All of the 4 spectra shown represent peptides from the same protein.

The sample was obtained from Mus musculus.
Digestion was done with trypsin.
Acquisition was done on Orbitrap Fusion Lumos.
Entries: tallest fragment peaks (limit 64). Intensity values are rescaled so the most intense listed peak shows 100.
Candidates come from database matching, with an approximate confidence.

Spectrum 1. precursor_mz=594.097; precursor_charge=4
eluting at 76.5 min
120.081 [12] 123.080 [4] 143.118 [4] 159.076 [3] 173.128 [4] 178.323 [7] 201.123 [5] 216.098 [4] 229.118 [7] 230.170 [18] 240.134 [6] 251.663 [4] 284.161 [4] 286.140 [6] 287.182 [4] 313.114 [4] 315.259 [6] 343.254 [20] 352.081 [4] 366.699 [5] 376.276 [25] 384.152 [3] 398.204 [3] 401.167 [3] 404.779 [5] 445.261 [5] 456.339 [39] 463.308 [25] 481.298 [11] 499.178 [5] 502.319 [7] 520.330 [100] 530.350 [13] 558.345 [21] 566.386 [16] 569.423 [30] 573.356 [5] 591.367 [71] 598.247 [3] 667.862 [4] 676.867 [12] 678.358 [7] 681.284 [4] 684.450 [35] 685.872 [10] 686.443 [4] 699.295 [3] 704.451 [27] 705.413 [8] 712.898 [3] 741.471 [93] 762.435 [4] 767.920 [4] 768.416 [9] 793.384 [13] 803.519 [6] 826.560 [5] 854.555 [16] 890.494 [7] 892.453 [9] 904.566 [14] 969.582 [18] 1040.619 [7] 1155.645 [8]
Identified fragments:
y1: 376.276
y2: 463.308
y3: 520.330
y4: 591.367
y5: 704.451
y6: 803.519
y7: 904.566
y8^2: 502.319
b1: 343.254
b2: 456.339
b3: 569.423
b4: 684.450
b5: 741.471
b6: 854.555
b7: 969.582
b8: 1040.619
b9: 1155.645
y3-H2O^2: 251.663
y4-H2O: 573.356
y4-H2O^2: 287.182
y5-H2O: 686.443
a1: 315.259
a6: 826.560
int(TV-CO): 173.128
int(TV): 201.123
int(NT): 216.098
int(LD): 229.118
int(LDG): 286.140
int(DGLD): 401.167
cleaved tag: 230.170
Interpretation: (tmt)-IILDGLDADNTVTVIAGSK(tmt) (99%)

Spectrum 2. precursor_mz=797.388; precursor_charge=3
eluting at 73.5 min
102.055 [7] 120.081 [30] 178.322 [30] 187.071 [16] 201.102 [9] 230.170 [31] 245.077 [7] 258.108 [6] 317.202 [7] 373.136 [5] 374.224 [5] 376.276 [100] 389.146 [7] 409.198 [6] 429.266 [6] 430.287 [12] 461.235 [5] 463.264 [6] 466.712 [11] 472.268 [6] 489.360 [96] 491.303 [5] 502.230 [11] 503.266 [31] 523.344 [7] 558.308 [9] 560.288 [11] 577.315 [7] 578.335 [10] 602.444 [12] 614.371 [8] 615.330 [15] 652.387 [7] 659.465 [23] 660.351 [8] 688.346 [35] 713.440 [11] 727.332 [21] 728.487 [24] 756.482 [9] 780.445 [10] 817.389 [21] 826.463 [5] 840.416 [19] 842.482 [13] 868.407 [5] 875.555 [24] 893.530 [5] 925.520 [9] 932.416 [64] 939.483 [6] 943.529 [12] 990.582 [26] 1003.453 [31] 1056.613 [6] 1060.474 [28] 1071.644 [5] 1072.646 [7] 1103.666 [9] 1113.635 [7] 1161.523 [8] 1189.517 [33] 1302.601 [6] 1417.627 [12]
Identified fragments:
y1: 376.276
y2: 489.360
y3: 602.444
y4: 659.465
y5: 826.463
b1: 317.202
b2: 374.224
b3: 503.266
b4: 560.288
b5: 688.346
b6: 817.389
b7: 932.416
b8: 1003.453
b9: 1060.474
b10: 1189.517
b11: 1302.601
b12: 1417.627
y5-H3PO4: 728.487
y6-H3PO4: 875.555
y7-H3PO4: 990.582
y8-H3PO4: 1103.666
a5: 660.351
a10: 1161.523
int(GE): 187.071
int(ED): 245.077
int(QE): 258.108
int(QED): 373.136
imm E: 102.055
imm F: 120.081
cleaved tag: 230.170
Interpretation: (tmt)-SGEGQEDAGELDFS(ph)GLLK(tmt) (99%)

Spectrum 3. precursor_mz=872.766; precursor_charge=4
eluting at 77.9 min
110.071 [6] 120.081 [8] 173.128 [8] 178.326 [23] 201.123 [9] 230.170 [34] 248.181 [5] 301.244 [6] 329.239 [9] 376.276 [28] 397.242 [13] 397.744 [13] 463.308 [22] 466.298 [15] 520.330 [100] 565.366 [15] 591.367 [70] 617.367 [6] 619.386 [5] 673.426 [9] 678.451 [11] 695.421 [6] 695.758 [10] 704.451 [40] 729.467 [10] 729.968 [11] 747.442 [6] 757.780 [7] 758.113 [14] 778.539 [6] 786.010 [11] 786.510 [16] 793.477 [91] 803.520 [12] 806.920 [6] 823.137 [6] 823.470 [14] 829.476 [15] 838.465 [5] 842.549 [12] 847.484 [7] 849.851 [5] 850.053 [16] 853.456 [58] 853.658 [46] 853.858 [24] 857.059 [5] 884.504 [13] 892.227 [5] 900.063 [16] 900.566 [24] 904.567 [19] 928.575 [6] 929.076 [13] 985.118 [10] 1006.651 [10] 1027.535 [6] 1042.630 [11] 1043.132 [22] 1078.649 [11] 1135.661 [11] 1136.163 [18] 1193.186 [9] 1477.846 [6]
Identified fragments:
y1: 376.276
y2: 463.308
y3: 520.330
y4: 591.367
y5: 704.451
y6: 803.520
y7: 904.567
b1: 329.239
b2: 466.298
b3: 565.366
b4: 678.451
b5: 793.477
b5^2: 397.242
b9^2: 729.467
b10^2: 786.010
b11^2: 842.549
b12^2: 900.063
b13^2: 928.575
b13^3: 619.386
b14^2: 985.118
b15^2: 1042.630
b15^3: 695.421
b17^2: 1135.661
a1: 301.244
int(TV-CO): 173.128
int(TV): 201.123
int(PPK(tmt)II): 778.539
imm H: 110.071
cleaved tag: 230.170
b5^2 M+1: 397.744
b15^3 M+1: 695.758
b9^2 M+1: 729.968
b10^2 M+1: 786.510
b12^2 M+1: 900.566
b13^2 M+1: 929.076
b15^2 M+1: 1043.132
b17^2 M+1: 1136.163
Interpretation: (tmt)-VHVIDPPK(tmt)IILDGLDADNTVTVIAGSK(tmt) (99%)

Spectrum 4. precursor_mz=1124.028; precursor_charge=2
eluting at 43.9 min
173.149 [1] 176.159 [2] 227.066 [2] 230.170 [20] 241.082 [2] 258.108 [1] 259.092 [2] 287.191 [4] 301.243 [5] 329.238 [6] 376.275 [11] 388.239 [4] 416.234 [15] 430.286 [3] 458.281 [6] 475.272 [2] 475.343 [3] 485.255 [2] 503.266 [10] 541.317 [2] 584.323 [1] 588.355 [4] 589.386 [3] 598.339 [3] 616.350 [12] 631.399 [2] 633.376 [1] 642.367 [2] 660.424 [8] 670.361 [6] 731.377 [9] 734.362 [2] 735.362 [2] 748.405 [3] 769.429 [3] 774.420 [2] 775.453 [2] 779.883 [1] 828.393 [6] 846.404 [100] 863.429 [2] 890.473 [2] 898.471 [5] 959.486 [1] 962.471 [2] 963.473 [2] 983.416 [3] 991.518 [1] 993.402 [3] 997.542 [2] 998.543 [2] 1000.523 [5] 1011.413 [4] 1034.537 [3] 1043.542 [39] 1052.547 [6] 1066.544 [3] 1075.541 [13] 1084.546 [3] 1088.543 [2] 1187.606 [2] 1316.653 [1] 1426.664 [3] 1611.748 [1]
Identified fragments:
y1: 376.275
y2: 475.343
y3: 589.386
y4: 660.424
y5: 775.453
y6: 890.473
b1: 329.238
b2: 458.281
b4: 734.362
b6: 962.471
y8-H3PO4: 1088.543
y9-H3PO4: 1187.606
y10-H3PO4: 1316.653
y13-H3PO4^2: 846.404
b3-CH4SO: 541.317
b4-CH4SO: 670.361
b5-CH4SO: 769.429
b6-CH4SO: 898.471
b7-CH4SO: 997.542
a1: 301.243
a2: 430.286
cleaved tag: 230.170
Interpretation: (tmt)-VEM(ox)EVEVS(ph)EDDANVK(tmt) (99%)

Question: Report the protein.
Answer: Myosin-binding protein C, slow-type (Mybpc1, A0A571BEN1).

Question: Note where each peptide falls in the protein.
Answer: SGEGQEDAGELDFSGLLK (165-182), VEMEVEVSEDDANVK (346-360), VHVIDPPKIILDGLDADNTVTVIAGSK (503-529), IILDGLDADNTVTVIAGSK (511-529).

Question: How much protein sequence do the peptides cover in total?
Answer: A total of 60 of 1139 residues (5%).